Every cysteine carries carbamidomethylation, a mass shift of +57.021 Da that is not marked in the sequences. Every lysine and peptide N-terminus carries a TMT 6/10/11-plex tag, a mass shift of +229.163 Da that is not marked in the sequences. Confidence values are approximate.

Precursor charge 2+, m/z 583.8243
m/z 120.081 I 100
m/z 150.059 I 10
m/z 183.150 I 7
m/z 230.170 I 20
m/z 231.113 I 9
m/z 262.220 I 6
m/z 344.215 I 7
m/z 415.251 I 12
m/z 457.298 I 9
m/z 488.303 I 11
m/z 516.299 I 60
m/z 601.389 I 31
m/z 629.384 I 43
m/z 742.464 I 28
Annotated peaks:
* 150.059 = y1
* 415.251 = b2
* 516.299 = b3
* 629.384 = b4
* 742.464 = b5
* 488.303 = a3
* 601.389 = a4
* 120.081 = imm F
* 230.170 = intact tag
ID: GQTILQFM (99%)
Mods: only the fixed ones
Chemical formula: C50[13C]4H88N11[15N]O14S
Explained intensity: 89%
Bond coverage: 5 of 7
Organism: Danio rerio
Residues the ladder does not order: G1-Q2, Q6-F7

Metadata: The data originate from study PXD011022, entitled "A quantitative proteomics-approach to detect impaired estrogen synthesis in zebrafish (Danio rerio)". Sample: Danio rerio. Conditions of this sample: material: liver; time: 21 days exposure. Proteins were cut into peptides with trypsin. Data were collected on Q Exactive.